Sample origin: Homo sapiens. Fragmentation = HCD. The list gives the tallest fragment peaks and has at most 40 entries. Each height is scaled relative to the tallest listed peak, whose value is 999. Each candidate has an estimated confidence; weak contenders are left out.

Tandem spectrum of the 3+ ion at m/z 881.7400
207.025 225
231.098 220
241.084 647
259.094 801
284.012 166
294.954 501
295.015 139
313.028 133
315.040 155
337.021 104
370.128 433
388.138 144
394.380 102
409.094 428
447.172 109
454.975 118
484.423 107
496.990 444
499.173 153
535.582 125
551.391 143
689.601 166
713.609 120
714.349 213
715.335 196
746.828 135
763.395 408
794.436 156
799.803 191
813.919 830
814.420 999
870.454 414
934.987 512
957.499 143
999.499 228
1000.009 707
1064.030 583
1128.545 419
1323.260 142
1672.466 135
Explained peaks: a2 231.098 | b2-H2O 241.084 | b2 259.094 | b3-H2O 370.128 | b3 388.138 | b4-H2O 499.173 | y13++ 763.395 | y7 794.436 | y14++ 813.919 | y14++ M+1 814.420 | y15++ 870.454 | y16++ 934.987 | y8 957.499 | y17++ 999.499 | y18++ 1064.030 | y19++ 1128.545
Putative peptide: EEEEEEEITVQFGHYVASHQPR, high, 90%
PTMs: none
Elemental formula: C114H167N31O42
Calculated mass: 2642.1885 Da
Backbone bonds with an ion: 10 of 21
Source protein: Sarcoplasmic reticulum histidine-rich calcium-binding protein (HRC, P23327)
Position in protein: 376-397
Organism: Homo sapiens
Neutral mass: 2642.198 Da